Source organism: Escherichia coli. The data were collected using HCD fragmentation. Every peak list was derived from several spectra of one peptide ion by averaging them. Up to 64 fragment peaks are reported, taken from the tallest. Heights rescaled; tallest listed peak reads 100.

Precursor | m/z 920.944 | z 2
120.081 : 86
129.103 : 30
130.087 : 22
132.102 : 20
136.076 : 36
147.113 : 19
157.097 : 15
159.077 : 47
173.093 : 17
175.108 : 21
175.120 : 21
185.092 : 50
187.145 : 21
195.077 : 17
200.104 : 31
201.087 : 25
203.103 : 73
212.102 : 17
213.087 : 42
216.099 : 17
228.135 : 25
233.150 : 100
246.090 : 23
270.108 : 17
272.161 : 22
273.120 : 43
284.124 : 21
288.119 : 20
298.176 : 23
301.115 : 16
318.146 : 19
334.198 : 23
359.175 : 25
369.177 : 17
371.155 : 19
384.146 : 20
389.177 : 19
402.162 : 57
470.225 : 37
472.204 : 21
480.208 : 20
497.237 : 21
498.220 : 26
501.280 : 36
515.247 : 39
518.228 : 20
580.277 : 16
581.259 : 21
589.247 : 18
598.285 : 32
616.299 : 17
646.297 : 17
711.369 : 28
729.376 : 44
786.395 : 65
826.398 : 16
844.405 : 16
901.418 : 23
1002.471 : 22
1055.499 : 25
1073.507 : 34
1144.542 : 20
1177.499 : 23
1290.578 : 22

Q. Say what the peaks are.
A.
| m/z | ion |
|---|---|
| 120.081 | imm. F |
| 132.102 | y1 |
| 159.077 | b2 |
| 173.093 | AT internal |
| 175.108 | TT-CO internal |
| 185.092 | TT-H2O internal |
| 201.087 | AE internal |
| 203.103 | TT internal |
| 233.150 | y2 |
| 270.108 | SAE-H2O internal |
| 273.120 | b3 |
| 288.119 | SAE internal |
| 301.115 | GNE internal |
| 334.198 | y3 |
| 384.146 | b4-H2O |
| 402.162 | b4 |
| 497.237 | b5-H2O |
| 498.220 | b5-NH3 |
| 515.247 | b5 |
| 598.285 | b6-H2O |
| 616.299 | b6 |
| 711.369 | b7-H2O |
| 729.376 | b7 |
| 826.398 | b8-H2O |
| 844.405 | b8 |
| 901.418 | b9 |
| 1055.499 | b11-H2O |
| 1073.507 | b11 |
| 1290.578 | b13-NH3 |

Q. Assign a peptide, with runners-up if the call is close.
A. TGNELTLDGATFSAETTL
Reliability: 0.99

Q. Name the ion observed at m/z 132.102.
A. m/z 132.102 is labelled y1, which refers to the last residue (L), charge 1+.